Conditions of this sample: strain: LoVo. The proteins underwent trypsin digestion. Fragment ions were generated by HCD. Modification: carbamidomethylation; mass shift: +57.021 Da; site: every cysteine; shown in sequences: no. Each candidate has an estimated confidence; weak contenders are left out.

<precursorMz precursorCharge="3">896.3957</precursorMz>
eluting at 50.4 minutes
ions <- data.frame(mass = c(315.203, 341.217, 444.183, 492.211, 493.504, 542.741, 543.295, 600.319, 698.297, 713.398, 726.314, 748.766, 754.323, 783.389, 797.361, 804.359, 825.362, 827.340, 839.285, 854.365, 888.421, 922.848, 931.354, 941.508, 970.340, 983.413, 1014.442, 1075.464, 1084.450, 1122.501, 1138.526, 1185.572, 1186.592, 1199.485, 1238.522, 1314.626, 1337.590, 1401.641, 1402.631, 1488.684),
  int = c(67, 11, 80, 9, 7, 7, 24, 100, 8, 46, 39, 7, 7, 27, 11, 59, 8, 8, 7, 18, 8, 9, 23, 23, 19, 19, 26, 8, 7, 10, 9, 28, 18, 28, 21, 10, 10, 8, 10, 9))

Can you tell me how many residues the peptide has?
Peptide length = 25 residues.

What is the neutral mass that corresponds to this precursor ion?
2686.165 Da, calculated as (m/z − 1.00728) × 3.

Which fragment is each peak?
315.203	y3
543.295	y5
600.319	y6
713.398	y7
941.508	y9
1185.572	y11
1314.626	y12
1401.641	y13
1488.684	y14
1122.501	y21++
444.183	b4
726.314	b7
854.365	b8
983.413	b9
492.211	b9++
1084.450	b10
542.741	b10++
1199.485	b11
931.354	b17++
922.848	b17-NH3++

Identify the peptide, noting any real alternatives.
GRDDPGQQETDSSEDEDIIGPMPAK 0.99

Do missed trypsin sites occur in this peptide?
1, C-terminal to R2.